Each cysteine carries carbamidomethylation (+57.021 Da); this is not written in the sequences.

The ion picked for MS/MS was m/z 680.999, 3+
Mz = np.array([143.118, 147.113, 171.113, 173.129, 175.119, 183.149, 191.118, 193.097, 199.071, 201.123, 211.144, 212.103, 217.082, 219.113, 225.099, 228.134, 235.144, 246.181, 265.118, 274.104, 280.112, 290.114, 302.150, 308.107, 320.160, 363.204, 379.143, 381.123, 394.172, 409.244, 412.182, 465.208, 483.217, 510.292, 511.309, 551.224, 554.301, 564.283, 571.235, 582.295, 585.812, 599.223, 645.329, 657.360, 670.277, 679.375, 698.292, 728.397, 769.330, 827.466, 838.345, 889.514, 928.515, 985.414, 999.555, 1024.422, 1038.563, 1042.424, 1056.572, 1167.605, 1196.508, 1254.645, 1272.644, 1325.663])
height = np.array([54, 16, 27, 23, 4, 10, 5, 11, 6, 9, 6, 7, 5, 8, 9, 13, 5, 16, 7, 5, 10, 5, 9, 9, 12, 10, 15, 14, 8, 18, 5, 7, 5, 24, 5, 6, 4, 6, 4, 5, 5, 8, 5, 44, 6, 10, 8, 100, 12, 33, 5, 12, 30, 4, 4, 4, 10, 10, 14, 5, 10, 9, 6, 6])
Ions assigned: 143.12: a2 | 147.11: y1 | 171.11: b2 | 173.13: int(TV-CO) | 191.12: int(FA-CO) | 199.07: int(SE-H2O) | 201.12: int(TV) | 217.08: int(SE) | 219.11: int(FA) | 228.13: b3 | 246.18: y2 | 265.12: int(TY) | 274.10: int(SEG) | 280.11: int(CF-CO) | 308.11: int(CF) | 320.16: int(VGY) | 379.14: int(CFA) | 381.12: int(GYC) | 409.24: y3 | 510.29: y4 | 551.22: b5 | 657.36: y5 | 698.29: b6 | 728.40: y6 | 769.33: b7 | 827.47: y7 | 928.52: y8 | 985.41: b9 | 999.56: y9 | 1024.42: b10-H2O | 1038.56: y10-H2O | 1042.42: b10 | 1056.57: y10 | 1167.61: y11-H2O | 1196.51: b12-H2O | 1254.65: y12-H2O | 1272.64: y12 | 1325.66: y13-H2O
Interpretation: AVGYCFASEGATVAFTYVK (near certain, 99%)
Elemental formula: C94H137N21O28S
Calculated monoisotopic mass: 2039.9663 Da
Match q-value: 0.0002
Order not fixed by the main ion series: A1-V2, Y4-C5, S8-E9

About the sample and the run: Origin (species): Arabidopsis thaliana. Conditions of this sample: strain: Columbia-0; material: germinating seeds; genotype: wild type; extract: total protein, chloroform/methanol precipitation, tryptic digest. Protease for the digest: trypsin. Measured on Q Exactive HF (HCD).